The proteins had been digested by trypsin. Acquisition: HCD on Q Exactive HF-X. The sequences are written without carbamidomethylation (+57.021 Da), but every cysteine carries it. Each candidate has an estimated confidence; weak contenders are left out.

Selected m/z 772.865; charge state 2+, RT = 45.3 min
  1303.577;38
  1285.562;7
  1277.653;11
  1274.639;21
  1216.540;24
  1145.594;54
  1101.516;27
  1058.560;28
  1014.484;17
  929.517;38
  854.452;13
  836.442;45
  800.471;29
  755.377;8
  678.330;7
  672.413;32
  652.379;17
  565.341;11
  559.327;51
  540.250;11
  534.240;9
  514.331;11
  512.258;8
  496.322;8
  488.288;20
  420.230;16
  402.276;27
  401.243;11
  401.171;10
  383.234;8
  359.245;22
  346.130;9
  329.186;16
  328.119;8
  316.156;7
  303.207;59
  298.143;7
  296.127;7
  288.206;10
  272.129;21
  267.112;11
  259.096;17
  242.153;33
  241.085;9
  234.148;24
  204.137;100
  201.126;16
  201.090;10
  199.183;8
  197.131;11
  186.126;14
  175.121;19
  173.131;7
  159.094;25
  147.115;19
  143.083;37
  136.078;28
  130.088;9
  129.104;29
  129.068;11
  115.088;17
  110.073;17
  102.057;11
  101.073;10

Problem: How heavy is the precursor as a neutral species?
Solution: Using (m/z − 1.00728) × 2, the mass is 1543.715 Da.

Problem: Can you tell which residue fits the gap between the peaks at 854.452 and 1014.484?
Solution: The gap is 160.032, which matches cysteine (C) with carbamidomethylation, residue mass 160.031.

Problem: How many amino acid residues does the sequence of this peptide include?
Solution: Its length is 14 residues.

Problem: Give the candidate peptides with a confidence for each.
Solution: GALSDSCW[+15.9949]SYVVGK (fairly confident, 90%)

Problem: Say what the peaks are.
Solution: 101.073 a2; 129.068 b2; 129.104 y1-H2O; 130.088 y1-NH3; 136.078 imm. Y; 147.115 y1; 159.094 imm. W; 173.131 LS-CO internal; 186.126 y2-H2O; 201.126 LS internal; 204.137 y2; 242.153 b3; 298.143 LSD-H2O internal; 303.207 y3; 316.156 LSD internal; 329.186 b4; 402.276 y4; 565.341 y5; 652.379 y6; 836.442 y7-H2O; 854.452 y7; 1014.484 y8; 1101.516 y9; 1216.540 y10; 1285.562 y11-H2O; 1303.577 y11

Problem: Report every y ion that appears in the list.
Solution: y1, y2, y3, y4, y5, y6, y7, y8, y9, y10 and y11.

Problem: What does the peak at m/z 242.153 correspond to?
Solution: That peak, m/z 242.153, is b3: the first 3 residues (GAL), charge 1+.

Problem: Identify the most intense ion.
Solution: m/z 204.137 is assigned as y2, that is, the last 2 residues (GK), charge 1+.